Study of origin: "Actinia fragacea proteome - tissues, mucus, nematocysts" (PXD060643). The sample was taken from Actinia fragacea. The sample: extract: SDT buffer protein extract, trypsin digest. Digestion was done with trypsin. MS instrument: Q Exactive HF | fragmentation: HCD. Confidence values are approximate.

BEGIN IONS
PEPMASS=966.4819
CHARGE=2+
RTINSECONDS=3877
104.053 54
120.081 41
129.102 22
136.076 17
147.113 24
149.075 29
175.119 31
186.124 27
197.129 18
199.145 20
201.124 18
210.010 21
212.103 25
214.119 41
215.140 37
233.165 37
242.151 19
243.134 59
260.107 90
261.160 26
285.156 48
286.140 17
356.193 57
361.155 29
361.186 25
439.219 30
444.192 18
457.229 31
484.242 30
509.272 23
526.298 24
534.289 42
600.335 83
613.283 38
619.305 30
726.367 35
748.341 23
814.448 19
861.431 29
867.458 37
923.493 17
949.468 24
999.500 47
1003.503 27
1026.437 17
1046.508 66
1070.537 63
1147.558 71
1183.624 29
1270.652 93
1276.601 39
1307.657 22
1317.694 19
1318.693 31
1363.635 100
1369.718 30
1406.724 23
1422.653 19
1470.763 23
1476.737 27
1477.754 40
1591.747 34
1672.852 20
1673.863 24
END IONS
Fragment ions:
147.113 y1 +K
534.289 y6
867.458 y9 +YAV
261.160 b2 +LF
129.102 y1-H2O
186.124 y2-H2O
1363.635 y14-NH3
233.165 a2
120.081 immonium F
136.076 immonium Y
Assignment: LFFGSNDGNIYAVAASTGK (60%)
Measured neutral mass: 1930.949 Da
Further peaks fit a co-eluting peptide: NVAAVAVETDITFPQVEK (2+), giving b2 214.119, b3 285.156, b4 356.193, b6 526.298, y5 600.335